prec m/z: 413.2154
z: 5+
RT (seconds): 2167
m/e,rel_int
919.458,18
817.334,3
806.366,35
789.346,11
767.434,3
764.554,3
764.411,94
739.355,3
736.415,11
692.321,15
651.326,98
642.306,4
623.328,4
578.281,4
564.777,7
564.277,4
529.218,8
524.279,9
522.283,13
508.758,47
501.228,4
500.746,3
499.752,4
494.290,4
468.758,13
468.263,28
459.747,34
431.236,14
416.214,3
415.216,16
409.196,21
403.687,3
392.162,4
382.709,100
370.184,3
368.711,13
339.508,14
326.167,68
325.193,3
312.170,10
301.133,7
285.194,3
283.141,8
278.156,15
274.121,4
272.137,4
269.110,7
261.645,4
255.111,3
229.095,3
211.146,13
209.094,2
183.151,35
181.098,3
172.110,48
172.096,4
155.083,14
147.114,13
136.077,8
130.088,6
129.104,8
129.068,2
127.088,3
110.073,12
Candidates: {"DRHLELPGQPLNNYHMK": "99%"}
Chemical formula: C90H140N28O26S
Monoisotopic mass: 2061.0214 Da
Error: +9.3 ppm
Bonds covered: 15 of 16
Measured neutral mass: 2061.041 Da
Peaks accounted for: {"b6^2": 382.709, "b5": 651.326, "b6": 764.411, "b5^2": 326.167, "y8^2": 508.758, "y6": 806.366, "int(LP-CO)": 183.151, "b8^2": 459.747, "b3": 409.196, "y7": 919.458, "y3": 415.216, "y5": 692.321, "y2": 278.156, "b7^2": 431.236, "y8^3": 339.508, "int(PG)": 155.083, "y1": 147.114, "int(LP)": 211.146, "b4": 522.283, "imm H": 110.073, "y6-NH3": 789.346, "a6": 736.415, "y1-H2O": 129.104, "int(NNYH)": 529.218, "imm Y": 136.077, "int(PGQ)": 283.141, "int(HM)": 269.110, "int(YH)": 301.133, "y1-NH3": 130.088, "int(NNY)": 392.162, "b4^2": 261.645, "y4": 578.281, "y9-NH3^2": 564.277, "a5": 623.328, "b2": 272.137, "a4": 494.290, "y6^2": 403.687, "int(PLNNYH)": 739.355, "int(NN)": 229.095, "int(PG-CO)": 127.088, "b2-NH3": 255.111}

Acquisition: The sample was taken from Homo sapiens. Proteins were digested with trypsin. Fragmented by HCD.